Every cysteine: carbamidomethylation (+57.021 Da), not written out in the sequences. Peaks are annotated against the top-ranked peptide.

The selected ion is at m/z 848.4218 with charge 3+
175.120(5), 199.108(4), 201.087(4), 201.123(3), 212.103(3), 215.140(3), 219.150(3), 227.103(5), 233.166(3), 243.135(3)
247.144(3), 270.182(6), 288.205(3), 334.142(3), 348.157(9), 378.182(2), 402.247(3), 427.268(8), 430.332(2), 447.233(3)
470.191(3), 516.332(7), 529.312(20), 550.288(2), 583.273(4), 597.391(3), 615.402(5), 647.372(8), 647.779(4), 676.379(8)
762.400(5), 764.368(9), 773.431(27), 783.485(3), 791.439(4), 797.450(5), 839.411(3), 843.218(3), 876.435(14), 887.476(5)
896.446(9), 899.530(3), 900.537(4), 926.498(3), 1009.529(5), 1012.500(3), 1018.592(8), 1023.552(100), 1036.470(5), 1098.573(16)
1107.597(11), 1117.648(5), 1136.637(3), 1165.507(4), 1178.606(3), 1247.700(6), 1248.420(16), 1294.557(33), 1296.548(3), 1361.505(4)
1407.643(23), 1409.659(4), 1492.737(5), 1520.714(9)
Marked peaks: [(797.450, "y6"), (926.498, "y7 +E"), (1023.552, "y8 +P"), (1136.637, "y9 +I"), (516.332, "b4"), (647.372, "b5 +M"), (762.400, "b6 +D"), (876.435, "b7 +N"), (1036.470, "b8 +C"), (1165.507, "b9 +E"), (1294.557, "b10 +E"), (647.779, "b10 2+"), (1407.643, "b11 +L"), (1520.714, "b12 +I"), (1492.737, "a12"), (199.108, "internal PE-CO"), (215.140, "internal EL-CO"), (219.150, "internal VF-CO"), (227.103, "internal PE"), (243.135, "internal EL"), (247.144, "internal VF")]
What it could be:
  RVFIMDNCEELIPEYLNFIK - 0.90
Monoisotopic mass: 2542.2600 Da; Precursor error: -6.5 ppm; Intensity explained: 49%; Backbone bonds with an ion: 11 of 19; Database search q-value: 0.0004; Protein's organism: Danio rerio

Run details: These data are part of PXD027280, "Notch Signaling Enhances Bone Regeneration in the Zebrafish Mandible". The sample was sourced from Danio rerio. Enzyme: trypsin. The instrument used was Q Exactive HF. Peaks come from MaxQuant's processed lists, in which most multiply charged fragments are given as 1+.